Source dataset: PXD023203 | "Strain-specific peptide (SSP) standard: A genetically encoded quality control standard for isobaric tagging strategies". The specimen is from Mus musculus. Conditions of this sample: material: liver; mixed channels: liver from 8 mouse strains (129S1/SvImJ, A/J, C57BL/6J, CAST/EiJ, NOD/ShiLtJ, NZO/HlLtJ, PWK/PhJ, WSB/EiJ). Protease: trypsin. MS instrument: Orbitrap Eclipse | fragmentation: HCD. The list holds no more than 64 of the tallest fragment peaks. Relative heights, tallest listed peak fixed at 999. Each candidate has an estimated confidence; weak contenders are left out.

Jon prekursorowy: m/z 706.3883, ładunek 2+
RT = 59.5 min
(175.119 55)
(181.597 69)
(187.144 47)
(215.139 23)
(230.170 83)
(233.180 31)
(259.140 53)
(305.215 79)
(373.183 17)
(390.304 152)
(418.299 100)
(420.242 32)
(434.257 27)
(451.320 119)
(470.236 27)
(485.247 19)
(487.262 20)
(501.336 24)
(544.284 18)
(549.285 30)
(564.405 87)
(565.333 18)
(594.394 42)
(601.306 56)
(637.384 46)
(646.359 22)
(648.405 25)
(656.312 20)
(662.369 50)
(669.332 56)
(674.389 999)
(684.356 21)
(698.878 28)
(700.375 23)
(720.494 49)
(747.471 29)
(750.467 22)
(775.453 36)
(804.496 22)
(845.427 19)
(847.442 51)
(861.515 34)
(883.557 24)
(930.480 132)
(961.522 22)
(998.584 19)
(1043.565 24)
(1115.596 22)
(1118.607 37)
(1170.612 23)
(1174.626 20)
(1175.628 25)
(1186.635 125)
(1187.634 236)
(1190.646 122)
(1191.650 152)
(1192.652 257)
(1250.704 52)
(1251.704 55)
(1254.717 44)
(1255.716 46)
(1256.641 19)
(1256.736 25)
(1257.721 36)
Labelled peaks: y1 = 175.119; y4 = 487.262; y5 = 544.284; y6 = 601.306; y7 = 700.375; y8 = 847.442; b1 = 418.299; b2 = 565.333; y2-NH3 = 259.140; y3-NH3 = 373.183; y4-NH3 = 470.236; y9-CH4SO = 930.480; b2-CH4SO = 501.336; b3-CH4SO = 648.405; b4-CH4SO = 747.471; b5-CH4SO = 804.496; b6-CH4SO = 861.515; b8-H2O = 1118.607; a1 = 390.304; p-CH4SO²⁺ = 674.389; intact tag = 305.215
Proposed peptide: (tmtpro)-IM(ox)FVGGPNTR, 0.90
Modifications: a TMTpro tag on the N-terminus and oxidation on M2
Elemental formula: C56[13C]7H103N15[15N]2O17S
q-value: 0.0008
Protein match: 3-hydroxyanthranilate 3,4-dioxygenase (Haao, Q78JT3)
Taxon: Mus musculus
Order taken from the database: P7-T9